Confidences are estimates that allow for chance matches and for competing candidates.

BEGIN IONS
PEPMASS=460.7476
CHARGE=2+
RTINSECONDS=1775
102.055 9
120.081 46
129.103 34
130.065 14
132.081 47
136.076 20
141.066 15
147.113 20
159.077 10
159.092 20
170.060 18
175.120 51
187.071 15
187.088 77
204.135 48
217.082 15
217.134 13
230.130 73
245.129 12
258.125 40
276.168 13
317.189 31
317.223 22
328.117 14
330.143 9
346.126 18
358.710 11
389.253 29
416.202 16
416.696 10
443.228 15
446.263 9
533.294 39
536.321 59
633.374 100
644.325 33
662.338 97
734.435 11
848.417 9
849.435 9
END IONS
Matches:
#1 ADTPFITR (confidence 99%)
Mods: none
Calculated mass: 919.4763 Da
Error: +4.7 ppm
Matched intensity: 32%
Species: Saccharomyces cerevisiae
Observed mass: 919.481 Da
Peak assignments: 120.081 [immonium F], 159.077 [a(2)], 175.120 [y(1)], 187.071 [b(2)], 276.168 [y(2)], 317.189 [y(5)^2], 358.710 [y(6)-H2O^2], 389.253 [y(3)], 536.321 [y(4)], 633.374 [y(5)]
Probable second peptide in the scan: AWESELGK (2+, m/z 460.23): 147.113 [y(1)], 204.135 [y(2)], 258.125 [b(2)], 446.263 [y(4)], 533.294 [y(5)], 662.338 [y(6)], 848.417 [y(7)]

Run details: The sample comes from Saccharomyces cerevisiae. Sample conditions: material: mitochondria; genotype: wild type; method: Orbitrap Exploris 480, DDA positive mode. Proteolytic enzyme: trypsin. For these spectra the fragmentation method was HCD.